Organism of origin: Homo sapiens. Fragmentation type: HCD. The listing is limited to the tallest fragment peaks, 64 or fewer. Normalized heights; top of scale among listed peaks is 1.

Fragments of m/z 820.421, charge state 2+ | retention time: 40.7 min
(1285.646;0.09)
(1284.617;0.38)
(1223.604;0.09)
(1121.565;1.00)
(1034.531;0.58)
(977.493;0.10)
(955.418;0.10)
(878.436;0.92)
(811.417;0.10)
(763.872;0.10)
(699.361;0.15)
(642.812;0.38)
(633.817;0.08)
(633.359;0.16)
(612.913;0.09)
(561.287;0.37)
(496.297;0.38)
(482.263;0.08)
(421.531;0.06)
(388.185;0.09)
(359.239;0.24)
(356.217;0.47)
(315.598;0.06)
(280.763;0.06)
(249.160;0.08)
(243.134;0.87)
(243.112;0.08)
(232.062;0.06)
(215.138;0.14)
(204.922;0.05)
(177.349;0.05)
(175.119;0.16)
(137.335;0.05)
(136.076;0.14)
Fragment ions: y1 +R = 175.119, y3 +AL = 359.239, y4 +H = 496.297, y5 +H = 633.359, y8 +GGM = 878.436, y9 +V = 977.493, y10 +G = 1034.531, y11 +S = 1121.565, y11^2 = 561.287, y12 +Y = 1284.617, y12^2 = 642.812, y13^2 +L = 699.361, y14^2 +E = 763.872, b2 +LE = 243.134, b3 +L = 356.217, y12-H2O^2 = 633.817, a2 = 215.138, prec-H2O^2 = 811.417, imm. Y = 136.076
Ranking: {"LELYSGVGGMHHALR": 0.99}
PTMs: none
Share of listed intensity explained: 86%
Bond coverage: 11 of 14
Order taken from the database: G8-M10, A13-L14